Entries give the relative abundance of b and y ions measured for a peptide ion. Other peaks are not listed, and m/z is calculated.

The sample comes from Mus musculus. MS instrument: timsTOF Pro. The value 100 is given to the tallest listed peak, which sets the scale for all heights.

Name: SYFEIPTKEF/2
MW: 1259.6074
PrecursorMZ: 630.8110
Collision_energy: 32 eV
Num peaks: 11
398.171 38 b3
423.224 40 y3
524.271 15 y4
527.214 53 b4
621.324 100 y5
640.298 68 b5
734.408 58 y6
863.451 44 y7
966.493 23 b8
1010.519 24 y8
1095.536 38 b9

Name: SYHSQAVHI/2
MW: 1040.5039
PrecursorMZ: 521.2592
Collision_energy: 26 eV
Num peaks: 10
388.162 48 b3
439.266 35 y4
475.194 18 b4
567.325 53 y5
603.252 49 b5
654.357 64 y6
674.289 38 b6
773.358 100 b7
791.416 37 y7
910.417 38 b8

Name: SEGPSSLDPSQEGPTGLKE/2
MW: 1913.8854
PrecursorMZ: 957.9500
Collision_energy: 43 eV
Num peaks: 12
446.261 29 y4
458.188 54 b5
545.220 87 b6
644.361 13 y6
658.304 27 b7
701.383 69 y7
773.331 71 b8
830.425 26 y8
870.384 61 b9
957.416 61 b10
958.484 93 y9
1085.475 100 b11

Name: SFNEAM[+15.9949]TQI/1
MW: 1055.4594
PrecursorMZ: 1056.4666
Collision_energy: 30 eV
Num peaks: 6
508.244 38 y4
549.230 10 b5
696.266 18 b6
708.323 50 y6
797.313 23 b7
925.372 100 b8

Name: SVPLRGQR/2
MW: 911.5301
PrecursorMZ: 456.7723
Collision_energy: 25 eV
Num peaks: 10
303.178 41 y2
360.199 49 y3
397.245 26 b4
516.300 25 y4
553.346 24 b5
610.367 14 b6
629.384 39 y5
726.437 89 y6
738.426 100 b7
825.505 25 y7

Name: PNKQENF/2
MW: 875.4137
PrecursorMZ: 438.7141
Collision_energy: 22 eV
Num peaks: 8
340.198 31 b3
409.172 41 y3
468.257 26 b4
537.230 62 y4
597.299 77 b5
665.325 45 y5
711.342 35 b6
779.368 100 y6

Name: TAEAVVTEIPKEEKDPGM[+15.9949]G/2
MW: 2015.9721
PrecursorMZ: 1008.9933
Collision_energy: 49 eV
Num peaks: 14
302.135 46 b3
373.172 88 b4
377.149 100 y4
472.240 96 b5
492.176 26 y5
571.309 37 b6
620.271 34 y6
672.356 19 b7
749.313 68 y7
801.399 70 b8
878.356 19 y8
914.483 29 b9
1011.536 8 b10
1103.504 91 y10

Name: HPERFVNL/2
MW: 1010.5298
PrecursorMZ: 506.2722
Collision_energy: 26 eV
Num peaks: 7
492.282 54 y4
648.383 83 y5
667.331 39 b5
766.399 44 b6
777.425 52 y6
874.478 100 y7
880.442 51 b7

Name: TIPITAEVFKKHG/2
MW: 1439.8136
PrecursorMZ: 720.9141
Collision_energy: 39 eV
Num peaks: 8
312.192 100 b3
425.276 60 b4
469.288 11 y4
616.357 26 y5
715.425 11 y6
844.468 87 y7
915.505 46 y8
1016.552 64 y9

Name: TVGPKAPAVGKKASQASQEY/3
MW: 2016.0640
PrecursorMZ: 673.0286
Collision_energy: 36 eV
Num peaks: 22
311.124 76 y2
439.182 49 y3
526.214 42 y4
554.330 95 b6
567.853 38 b12 2+
597.251 35 y5
646.888 34 b14 2+
648.333 24 y12 2+
651.382 48 b7
710.917 78 b15 2+
722.420 43 b8
725.310 31 y6
746.436 65 b16 2+
789.952 64 b17 2+
821.488 25 b9
853.981 53 b18 2+
878.509 52 b10
908.981 36 y18 2+
918.502 52 b19 2+
958.515 22 y19 2+
1006.604 100 b11
1011.474 29 y9

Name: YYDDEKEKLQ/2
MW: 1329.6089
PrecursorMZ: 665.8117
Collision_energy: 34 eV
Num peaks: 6
442.161 54 b3
517.298 65 y4
645.393 47 y5
774.436 100 y6
889.463 78 y7
1004.490 27 y8

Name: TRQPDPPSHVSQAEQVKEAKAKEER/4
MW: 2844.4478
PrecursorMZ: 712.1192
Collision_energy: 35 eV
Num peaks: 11
558.283 46 b10 2+
598.294 89 b5
658.370 100 y11 2+
695.347 48 b6
822.439 62 y14 2+
831.468 52 y7
915.489 78 y16 2+
960.511 46 y8
984.019 61 y17 2+
1016.491 12 b9
1088.606 55 y9